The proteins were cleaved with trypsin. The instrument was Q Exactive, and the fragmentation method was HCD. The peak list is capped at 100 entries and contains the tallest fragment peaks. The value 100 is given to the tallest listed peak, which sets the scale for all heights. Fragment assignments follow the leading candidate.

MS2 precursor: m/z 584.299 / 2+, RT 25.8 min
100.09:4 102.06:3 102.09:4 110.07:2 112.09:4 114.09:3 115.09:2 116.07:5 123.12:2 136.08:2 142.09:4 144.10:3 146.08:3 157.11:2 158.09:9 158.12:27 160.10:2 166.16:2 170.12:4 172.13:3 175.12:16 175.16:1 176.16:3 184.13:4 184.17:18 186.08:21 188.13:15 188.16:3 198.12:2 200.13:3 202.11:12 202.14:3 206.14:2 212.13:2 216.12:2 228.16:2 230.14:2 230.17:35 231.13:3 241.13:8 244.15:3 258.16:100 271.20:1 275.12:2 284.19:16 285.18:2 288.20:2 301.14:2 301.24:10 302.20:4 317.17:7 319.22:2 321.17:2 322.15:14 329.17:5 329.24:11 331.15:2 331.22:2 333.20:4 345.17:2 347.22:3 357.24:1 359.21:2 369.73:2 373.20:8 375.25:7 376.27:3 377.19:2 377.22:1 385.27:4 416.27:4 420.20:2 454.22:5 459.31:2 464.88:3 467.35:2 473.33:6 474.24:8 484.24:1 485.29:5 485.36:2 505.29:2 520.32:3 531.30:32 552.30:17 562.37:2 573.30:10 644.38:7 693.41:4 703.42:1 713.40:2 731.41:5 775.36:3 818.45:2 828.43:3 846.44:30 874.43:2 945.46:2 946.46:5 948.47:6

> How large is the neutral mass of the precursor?
It is 1166.583 Da, since (m/z − 1.00728) × 2 gives that value.

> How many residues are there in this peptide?
8 amino acid residues.

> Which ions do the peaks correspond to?
112.09,immonium R-NH3
157.11,y(1)-H2O
158.09,y(1)-NH3
175.12,y(1)
230.17,cleaved tag
258.16,y(2)-CH4SO
301.24,a(1)
322.15,y(2)
329.24,b(1)
416.27,b(2)
531.30,b(3)
552.30,precursor-CH4SO 2+
573.30,y(5)-CH4SO
644.38,b(4)
703.42,a(5)
713.40,b(5)-H2O
731.41,b(5)
775.36,y(7)-CH4SO
818.45,a(6)
828.43,b(6)-H2O
846.44,b(6)

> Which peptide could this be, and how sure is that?
[TMT6plex]-VSDLSDM[Oxidation]R (99%)

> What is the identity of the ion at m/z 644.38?
m/z 644.38 is labelled b(4), which refers to the first 4 residues (VSDL), charge 1+.

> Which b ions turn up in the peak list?
b1, b2, b3, b4, b5 and b6.